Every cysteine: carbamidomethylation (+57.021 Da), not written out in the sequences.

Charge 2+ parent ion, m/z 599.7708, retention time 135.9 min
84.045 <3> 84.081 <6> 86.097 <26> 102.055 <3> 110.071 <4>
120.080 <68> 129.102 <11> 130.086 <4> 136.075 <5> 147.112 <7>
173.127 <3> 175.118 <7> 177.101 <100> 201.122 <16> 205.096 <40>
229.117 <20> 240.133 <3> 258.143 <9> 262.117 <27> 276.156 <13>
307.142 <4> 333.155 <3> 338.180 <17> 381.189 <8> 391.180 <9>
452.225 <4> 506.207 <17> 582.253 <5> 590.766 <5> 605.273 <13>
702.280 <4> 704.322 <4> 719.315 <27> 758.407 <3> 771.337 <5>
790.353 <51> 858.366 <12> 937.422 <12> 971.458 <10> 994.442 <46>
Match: GFGFANVDDEK
Confidence in the match: 99%
Elemental formula: C53H75N13O19; Matched intensity: 75%; Bond coverage: 9 of 10
Identified fragments: y1 147.112, y2 276.156, y3 391.180, y4 506.207, y5 605.273, y6 719.315, y7 790.353, y8 937.422, y9 994.442, b2 205.096, b3 262.117, y1-H2O 129.102, y1-NH3 130.086, y2-H2O 258.143, a2 177.101, parent-H2O++ 590.766, int. FAN 333.155, imm. E-H2O 84.045, imm. K-NH3 84.081, imm. E 102.055, imm. F 120.080

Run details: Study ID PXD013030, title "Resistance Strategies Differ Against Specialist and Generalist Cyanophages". The sample: organism: Synechococcus; treatment: cyanophage infection. The protease here was trypsin. Fragmentation by HCD; spectra measured on Q Exactive.